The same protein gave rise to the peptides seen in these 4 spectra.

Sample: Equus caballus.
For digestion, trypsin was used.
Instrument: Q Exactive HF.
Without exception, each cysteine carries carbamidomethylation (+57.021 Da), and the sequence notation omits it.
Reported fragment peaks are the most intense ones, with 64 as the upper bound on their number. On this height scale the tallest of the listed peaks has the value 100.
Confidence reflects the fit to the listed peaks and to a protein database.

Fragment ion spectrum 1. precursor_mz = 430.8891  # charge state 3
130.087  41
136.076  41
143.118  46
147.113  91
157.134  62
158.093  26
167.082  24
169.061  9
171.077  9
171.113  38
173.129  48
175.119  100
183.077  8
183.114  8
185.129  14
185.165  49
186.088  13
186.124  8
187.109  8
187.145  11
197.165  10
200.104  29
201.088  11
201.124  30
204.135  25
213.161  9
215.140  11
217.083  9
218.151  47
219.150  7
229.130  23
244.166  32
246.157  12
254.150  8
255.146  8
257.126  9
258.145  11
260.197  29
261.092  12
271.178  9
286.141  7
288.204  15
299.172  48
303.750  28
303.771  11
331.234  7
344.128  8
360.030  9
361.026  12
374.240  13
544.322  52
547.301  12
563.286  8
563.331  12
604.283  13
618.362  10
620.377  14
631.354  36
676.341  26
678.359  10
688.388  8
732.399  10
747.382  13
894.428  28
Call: VAQMETSLGQAR [0.99]
Identified fragments: 143.118 is a2+; 158.093 is y1-NH3+; 171.113 is b2+; 175.119 is y1+; 229.130 is y2-NH3+; 246.157 is y2+; 257.126 is int GQA; 258.145 is int SLG; 271.178 is a3+; 299.172 is b3+; 544.322 is y5+; 631.354 is y6+; 732.399 is y7+

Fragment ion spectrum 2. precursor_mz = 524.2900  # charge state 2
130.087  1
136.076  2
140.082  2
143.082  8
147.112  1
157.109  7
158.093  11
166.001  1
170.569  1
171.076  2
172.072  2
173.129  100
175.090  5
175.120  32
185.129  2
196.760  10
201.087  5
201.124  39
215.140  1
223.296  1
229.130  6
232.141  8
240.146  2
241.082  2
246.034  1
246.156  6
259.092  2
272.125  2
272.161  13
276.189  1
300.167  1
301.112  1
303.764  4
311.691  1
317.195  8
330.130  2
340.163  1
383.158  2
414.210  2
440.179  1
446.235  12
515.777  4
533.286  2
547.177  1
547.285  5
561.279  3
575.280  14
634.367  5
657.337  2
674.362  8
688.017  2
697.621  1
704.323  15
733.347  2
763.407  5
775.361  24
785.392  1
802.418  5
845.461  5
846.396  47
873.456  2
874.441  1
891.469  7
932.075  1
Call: RQEFLQAR [0.99]
Identified fragments: 157.109 is y1-H2O+; 158.093 is y1-NH3+; 175.120 is y1+; 229.130 is y2-NH3+; 246.156 is y2+; 414.210 is b3+; 446.235 is y7++; 515.777 is parent-NH3++; 533.286 is a4+; 561.279 is b4+; 634.367 is y5+; 657.337 is b5-NH3+; 674.362 is b5+; 763.407 is y6+; 785.392 is b6-NH3+; 802.418 is b6+; 845.461 is a7+; 873.456 is b7+; 874.441 is y7-NH3+; 891.469 is y7+

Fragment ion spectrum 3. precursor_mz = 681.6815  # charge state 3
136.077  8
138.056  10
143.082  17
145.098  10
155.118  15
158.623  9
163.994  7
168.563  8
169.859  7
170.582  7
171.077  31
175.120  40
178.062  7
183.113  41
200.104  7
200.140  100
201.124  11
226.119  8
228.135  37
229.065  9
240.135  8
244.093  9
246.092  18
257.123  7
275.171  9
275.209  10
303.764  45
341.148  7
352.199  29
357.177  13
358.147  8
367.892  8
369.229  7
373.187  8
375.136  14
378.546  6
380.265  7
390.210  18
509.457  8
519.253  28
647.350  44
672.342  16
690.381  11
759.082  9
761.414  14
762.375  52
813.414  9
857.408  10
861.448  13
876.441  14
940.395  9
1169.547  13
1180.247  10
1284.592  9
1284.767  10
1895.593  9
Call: NLENLRSPEEVDKESQR [0.90]
Identified fragments: 175.120 is y1+; 200.140 is a2+; 228.135 is b2+; 357.177 is b3+; 373.187 is y3-NH3+; 390.210 is y3+; 519.253 is y4+; 647.350 is y5+; 762.375 is y6+; 861.448 is y7+

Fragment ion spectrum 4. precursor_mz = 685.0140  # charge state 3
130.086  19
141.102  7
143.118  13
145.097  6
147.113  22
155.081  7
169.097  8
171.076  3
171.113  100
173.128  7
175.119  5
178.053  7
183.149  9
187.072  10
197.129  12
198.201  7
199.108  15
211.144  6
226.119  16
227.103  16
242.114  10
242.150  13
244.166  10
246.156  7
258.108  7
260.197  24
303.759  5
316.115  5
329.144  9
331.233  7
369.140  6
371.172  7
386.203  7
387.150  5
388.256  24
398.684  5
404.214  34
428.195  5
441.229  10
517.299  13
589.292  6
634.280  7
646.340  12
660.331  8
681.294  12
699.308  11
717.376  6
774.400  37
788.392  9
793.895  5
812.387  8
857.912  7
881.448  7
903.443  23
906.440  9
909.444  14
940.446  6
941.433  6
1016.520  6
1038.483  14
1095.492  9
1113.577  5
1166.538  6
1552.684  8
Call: LGAPEGDRGSPLEGAEEGALK [0.99]
Identified fragments: 130.086 is y1-NH3+; 141.102 is int AP-CO; 143.118 is a2+; 147.113 is y1+; 169.097 is int AP; 171.113 is b2+; 183.149 is int PL-CO; 187.072 is int EG; 199.108 is int PE-CO; 211.144 is int PL; 226.119 is int GAP; 227.103 is int PE; 242.114 is int GSP; 242.150 is b3+; 258.108 is int EGA; 260.197 is y2+; 316.115 is int EEG; 331.233 is y3+; 387.150 is int EGAE; 388.256 is y4+; 517.299 is y5+; 646.340 is y6+; 717.376 is y7+; 774.400 is y8+; 857.912 is y17++; 903.443 is y9+; 906.440 is y18++; 940.446 is b10+; 1016.520 is y10+; 1113.577 is y11+

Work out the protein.
Nestin (NES, F6YXF3).